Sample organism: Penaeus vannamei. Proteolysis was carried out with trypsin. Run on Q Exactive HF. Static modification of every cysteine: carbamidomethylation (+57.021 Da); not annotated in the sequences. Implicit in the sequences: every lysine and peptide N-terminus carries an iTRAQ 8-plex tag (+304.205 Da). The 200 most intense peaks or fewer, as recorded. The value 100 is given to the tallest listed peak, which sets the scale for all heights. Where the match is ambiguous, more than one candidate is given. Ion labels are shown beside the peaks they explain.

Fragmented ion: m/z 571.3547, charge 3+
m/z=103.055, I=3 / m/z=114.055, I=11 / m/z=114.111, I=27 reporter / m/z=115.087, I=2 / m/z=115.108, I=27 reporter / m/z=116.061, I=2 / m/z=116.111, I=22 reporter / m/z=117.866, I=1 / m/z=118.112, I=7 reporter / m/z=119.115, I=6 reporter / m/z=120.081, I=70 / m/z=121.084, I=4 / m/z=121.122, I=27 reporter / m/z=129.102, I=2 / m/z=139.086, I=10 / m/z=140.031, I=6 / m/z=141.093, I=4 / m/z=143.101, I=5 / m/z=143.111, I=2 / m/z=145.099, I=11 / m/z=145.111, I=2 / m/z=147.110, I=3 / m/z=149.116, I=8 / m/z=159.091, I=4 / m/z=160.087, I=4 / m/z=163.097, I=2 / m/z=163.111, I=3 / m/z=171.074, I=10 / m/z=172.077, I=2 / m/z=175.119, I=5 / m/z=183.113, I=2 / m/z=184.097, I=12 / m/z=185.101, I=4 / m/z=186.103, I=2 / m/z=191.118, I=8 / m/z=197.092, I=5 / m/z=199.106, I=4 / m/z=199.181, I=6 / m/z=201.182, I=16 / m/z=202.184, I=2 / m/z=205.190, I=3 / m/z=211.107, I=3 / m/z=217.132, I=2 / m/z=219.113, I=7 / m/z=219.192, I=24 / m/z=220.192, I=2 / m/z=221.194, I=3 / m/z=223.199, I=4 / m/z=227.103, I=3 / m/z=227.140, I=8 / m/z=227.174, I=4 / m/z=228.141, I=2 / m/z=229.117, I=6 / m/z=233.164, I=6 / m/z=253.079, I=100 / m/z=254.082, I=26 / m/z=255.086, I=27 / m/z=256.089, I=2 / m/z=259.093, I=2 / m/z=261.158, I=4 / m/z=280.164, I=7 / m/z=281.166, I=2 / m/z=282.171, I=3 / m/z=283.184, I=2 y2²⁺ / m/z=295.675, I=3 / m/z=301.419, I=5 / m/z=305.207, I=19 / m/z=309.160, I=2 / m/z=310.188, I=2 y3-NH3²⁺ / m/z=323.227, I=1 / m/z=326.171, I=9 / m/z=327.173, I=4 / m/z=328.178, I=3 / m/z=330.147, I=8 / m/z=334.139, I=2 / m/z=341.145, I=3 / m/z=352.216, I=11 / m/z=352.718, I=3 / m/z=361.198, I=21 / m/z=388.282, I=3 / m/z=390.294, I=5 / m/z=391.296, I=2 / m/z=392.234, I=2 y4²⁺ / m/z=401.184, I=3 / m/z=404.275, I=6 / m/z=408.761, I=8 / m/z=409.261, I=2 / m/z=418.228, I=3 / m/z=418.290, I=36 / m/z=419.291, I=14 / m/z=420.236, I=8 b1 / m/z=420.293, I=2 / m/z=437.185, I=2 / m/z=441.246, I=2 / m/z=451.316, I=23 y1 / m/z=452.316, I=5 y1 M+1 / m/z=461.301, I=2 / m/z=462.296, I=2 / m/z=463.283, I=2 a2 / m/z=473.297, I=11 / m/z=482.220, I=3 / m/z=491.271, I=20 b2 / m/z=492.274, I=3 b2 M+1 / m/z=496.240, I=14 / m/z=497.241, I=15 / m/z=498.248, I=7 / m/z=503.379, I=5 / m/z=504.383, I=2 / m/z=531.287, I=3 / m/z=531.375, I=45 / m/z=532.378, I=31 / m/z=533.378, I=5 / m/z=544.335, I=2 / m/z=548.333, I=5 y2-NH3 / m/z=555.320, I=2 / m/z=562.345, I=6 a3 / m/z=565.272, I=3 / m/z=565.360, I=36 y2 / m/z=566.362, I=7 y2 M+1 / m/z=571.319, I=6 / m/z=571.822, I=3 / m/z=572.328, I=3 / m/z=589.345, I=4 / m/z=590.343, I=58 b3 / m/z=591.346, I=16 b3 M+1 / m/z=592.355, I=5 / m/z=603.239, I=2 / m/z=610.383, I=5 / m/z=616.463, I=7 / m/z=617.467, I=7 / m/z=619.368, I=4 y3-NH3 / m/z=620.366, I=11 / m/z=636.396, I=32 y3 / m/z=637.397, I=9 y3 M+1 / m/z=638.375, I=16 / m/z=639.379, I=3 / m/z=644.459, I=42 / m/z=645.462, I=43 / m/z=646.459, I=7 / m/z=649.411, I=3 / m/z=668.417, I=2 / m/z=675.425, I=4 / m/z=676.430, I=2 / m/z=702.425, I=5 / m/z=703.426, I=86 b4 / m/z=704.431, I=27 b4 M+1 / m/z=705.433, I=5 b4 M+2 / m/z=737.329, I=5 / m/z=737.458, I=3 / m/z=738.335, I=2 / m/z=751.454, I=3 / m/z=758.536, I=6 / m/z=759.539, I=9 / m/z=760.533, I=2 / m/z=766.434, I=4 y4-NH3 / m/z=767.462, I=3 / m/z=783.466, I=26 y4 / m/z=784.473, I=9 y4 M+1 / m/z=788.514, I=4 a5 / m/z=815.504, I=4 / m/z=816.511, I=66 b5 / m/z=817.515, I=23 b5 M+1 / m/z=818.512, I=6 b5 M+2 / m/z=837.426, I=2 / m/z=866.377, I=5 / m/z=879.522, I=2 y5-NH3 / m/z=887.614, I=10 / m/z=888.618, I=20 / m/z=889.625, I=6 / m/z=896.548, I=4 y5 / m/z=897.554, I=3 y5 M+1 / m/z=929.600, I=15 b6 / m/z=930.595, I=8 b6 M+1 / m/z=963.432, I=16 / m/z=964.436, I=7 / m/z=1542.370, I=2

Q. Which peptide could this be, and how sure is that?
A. DAVLLIFANK
Probability: 99%